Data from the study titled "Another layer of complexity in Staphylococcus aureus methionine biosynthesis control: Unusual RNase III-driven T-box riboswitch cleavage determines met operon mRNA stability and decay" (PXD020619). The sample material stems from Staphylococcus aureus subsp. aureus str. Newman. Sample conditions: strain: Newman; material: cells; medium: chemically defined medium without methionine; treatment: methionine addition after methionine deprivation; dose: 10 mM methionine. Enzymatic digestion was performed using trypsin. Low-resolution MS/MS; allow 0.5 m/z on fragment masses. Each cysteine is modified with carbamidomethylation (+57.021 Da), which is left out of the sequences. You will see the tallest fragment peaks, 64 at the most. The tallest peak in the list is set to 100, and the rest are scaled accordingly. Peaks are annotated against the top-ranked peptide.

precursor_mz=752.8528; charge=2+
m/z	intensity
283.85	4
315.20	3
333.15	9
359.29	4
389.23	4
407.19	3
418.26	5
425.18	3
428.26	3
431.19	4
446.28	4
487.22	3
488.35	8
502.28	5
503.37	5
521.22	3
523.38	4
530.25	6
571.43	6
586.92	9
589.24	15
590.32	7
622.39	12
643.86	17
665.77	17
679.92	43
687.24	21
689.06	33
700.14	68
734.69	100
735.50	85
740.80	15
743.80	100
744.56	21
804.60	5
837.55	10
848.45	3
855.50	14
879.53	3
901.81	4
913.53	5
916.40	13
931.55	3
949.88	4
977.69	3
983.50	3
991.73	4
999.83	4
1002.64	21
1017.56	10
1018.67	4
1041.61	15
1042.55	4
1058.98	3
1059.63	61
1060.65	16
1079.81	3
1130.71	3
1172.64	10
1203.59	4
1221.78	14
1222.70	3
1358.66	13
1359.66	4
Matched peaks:
  315.20 b3-H2O
  333.15 b3
  418.26 a4
  431.19 y3
  446.28 b4
  488.35 y4
  571.43 y5-H2O
  586.92 y10^2+
  589.24 y5
  590.32 y5 isotope
  622.39 a6
  643.86 y11^2+
  679.92 b12^2+
  687.24 y12^2+
  743.80 precursor-H2O^2+
  837.55 y7-H2O
  855.50 y7
  916.40 b8
  1002.64 y8
  1017.56 b9
  1018.67 b9 isotope
  1041.61 y9-H2O
  1059.63 y9
  1060.65 y9 isotope
  1172.64 y10
  1203.59 b11-H2O
  1221.78 b11
  1222.70 b11 isotope
  1358.66 b12
  1359.66 b12 isotope
Best candidate: MSNLGFEHTGFHK - 99%
Precursor error: -1.2 ppm
Bond coverage: 11 of 12
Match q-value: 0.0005
Precursor neutral mass: 1503.691 Da